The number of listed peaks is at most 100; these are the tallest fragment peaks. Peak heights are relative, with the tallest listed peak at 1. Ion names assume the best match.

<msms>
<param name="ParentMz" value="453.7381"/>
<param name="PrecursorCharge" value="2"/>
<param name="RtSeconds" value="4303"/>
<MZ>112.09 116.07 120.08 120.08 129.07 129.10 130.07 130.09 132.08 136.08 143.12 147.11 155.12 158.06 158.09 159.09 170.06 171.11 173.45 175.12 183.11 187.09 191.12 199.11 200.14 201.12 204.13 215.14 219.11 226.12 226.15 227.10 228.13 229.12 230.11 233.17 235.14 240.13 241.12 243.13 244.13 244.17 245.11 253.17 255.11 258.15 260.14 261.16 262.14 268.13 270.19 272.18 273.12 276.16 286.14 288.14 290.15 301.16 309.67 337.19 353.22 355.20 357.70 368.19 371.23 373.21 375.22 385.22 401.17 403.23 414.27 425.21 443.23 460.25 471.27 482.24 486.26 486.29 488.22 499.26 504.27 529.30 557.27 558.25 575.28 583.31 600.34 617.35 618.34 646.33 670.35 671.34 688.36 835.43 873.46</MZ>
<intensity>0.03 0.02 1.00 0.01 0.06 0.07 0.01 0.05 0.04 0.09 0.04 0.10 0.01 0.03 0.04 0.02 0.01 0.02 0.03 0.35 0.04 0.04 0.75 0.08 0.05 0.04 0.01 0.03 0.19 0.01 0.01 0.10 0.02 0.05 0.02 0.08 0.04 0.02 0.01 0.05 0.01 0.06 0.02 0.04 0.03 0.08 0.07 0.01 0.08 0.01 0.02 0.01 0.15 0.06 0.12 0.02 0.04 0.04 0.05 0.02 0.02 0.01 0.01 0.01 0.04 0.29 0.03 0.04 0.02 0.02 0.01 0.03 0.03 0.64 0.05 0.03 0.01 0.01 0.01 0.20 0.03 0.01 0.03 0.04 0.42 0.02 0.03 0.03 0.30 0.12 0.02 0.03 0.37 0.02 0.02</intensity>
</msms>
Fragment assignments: 175.12 is y1; 290.15 is y2; 403.23 is y3; 460.25 is y4; 575.28 is y5; 688.36 is y6; 835.43 is y7; 219.11 is b2; 158.09 is y1-NH3; 273.12 is y2-NH3; 385.22 is y3-H2O; 443.23 is y4-NH3; 557.27 is y5-H2O; 558.25 is y5-NH3; 670.35 is y6-H2O; 671.34 is y6-NH3; 191.12 is a2; 143.12 is internal GI-CO; 171.11 is internal GI; 201.12 is internal LD-CO; 229.12 is internal LD; 233.17 is internal FL-CO; 261.16 is internal FL; 286.14 is internal LDG; 401.17 is internal DGID; 112.09 is imm(R-NH3); 120.08 is imm(F)
Top hit: AFLDGIDR (prob. 99%)
PTMs: none; Monoisotopic mass: 905.4607 Da; Explained intensity: 60%; Bond coverage: 7 of 7; Stretches of unproven order: none
Likely also present: LRDNFINIPEK, charge 3, m/z 453.59; its peaks: 147.11 is y1; 270.19 is b2; 276.16 is y2; 373.21 is y3; 486.29 is y4; 499.26 is b4; 600.34 is y5; 646.33 is b5; 873.46 is b7

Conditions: Sample origin: Fusobacterium nucleatum subsp. nucleatum ATCC 23726. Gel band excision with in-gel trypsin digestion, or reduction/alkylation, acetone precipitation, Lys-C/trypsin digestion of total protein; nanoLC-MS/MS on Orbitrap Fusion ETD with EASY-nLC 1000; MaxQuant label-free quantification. Recorded for this sample: strain: ATCC 23726; material: cells; genome: NZ_CP028109.1. The sample was digested using trypsin. How were the spectra acquired? On Orbitrap Fusion, using HCD.